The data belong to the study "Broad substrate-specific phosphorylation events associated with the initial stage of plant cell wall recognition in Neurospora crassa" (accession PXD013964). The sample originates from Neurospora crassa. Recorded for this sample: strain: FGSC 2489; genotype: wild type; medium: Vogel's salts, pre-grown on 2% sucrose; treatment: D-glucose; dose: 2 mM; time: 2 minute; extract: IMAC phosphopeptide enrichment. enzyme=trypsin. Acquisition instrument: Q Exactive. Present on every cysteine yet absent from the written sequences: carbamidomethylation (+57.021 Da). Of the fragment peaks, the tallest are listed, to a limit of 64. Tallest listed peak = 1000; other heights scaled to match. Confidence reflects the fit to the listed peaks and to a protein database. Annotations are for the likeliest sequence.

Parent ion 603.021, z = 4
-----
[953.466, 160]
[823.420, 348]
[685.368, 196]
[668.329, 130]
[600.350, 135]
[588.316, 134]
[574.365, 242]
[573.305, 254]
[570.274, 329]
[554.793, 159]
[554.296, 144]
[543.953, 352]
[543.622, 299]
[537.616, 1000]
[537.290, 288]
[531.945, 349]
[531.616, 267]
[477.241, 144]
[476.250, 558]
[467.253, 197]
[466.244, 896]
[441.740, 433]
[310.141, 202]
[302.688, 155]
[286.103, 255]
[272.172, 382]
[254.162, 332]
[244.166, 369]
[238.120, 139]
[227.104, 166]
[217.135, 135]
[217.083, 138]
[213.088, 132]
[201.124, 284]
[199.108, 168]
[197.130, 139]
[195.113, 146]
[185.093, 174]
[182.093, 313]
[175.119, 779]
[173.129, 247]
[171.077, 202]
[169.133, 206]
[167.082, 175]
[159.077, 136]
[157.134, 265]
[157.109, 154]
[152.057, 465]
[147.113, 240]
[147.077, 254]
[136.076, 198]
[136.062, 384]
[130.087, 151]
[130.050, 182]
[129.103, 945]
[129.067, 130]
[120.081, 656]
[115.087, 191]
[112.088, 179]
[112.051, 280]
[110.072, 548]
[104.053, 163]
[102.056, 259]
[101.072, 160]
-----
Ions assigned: 102.06 = Imm-E, 104.05 = Imm-M, 110.07 = Imm-H, 112.09 = Imm-R-NH3, 157.11 = y1-H2O, 175.12 = y1, 217.08 = b2, 254.16 = y2-H2O, 272.17 = y2, 286.10 = b3-H3PO4, 310.14 = int PPD, 477.24 = y9^2, 537.29 = y5, 668.33 = y6, 823.42 = y15^2, 953.47 = y9
Ranking:
1. TDS(+79.97)APPDPNREPVPSTMAGHPR (prob. 85%)
Modified residues: phosphorylation on S3 | Share of listed intensity explained: 25% | Backbone bonds with an ion: 7 of 21 | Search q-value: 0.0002 | Protein: PH domain-containing protein (NCU02750, Q7SGA0) | Position in protein: 567-588 | Taxon: Neurospora crassa | Observed mass: 2408.055 Da | Residues the ladder does not order: T1-D2, S3-D7, P8-V13, P14-T16, A18-H20